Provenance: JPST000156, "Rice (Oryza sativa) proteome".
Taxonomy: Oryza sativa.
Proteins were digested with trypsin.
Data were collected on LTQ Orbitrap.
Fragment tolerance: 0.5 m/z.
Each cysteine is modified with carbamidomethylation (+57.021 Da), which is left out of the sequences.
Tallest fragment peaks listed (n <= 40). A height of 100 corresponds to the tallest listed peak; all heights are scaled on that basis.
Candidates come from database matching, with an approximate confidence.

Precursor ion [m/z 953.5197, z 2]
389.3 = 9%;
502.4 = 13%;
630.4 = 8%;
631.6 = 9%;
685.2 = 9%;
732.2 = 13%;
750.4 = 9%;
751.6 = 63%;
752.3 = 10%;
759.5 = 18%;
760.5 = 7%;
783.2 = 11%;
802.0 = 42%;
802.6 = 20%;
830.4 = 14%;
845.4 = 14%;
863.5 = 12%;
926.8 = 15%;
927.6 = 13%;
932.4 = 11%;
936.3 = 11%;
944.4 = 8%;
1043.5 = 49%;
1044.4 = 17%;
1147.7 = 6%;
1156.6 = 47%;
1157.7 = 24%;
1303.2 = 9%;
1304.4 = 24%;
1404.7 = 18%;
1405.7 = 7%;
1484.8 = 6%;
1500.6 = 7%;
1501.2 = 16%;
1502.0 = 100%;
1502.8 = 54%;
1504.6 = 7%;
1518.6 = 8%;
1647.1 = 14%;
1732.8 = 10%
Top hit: FGVTPTFLVNAEQIEIK
Confidence in the match: near certain, 99%
Theoretical neutral mass: 1905.0248 Da | Precursor mass error: +0.0 ppm | Intensity explained: 74% | Cleavages seen: 9 of 16 | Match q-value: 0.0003 | Neutral mass: 1905.025 Da
Peaks accounted for: 389.3 (y3), 502.4 (y4 or b5), 630.4 (y5), 732.2 (b7-H2O), 750.4 (b7), 751.6 (y13++), 759.5 (y6), 760.5 (y6 iso1), 802.0 (y14++), 830.4 (y7), 845.4 (b8-H2O), 863.5 (b8), 1043.5 (y9), 1044.4 (y9 iso1), 1147.7 (b11), 1156.6 (y10), 1157.7 (y10 iso1), 1404.7 (y12 or b13), 1484.8 (y13-NH3), 1500.6 (b14-NH3), 1502.0 (y13), 1502.8 (y13 iso1), 1647.1 (b15)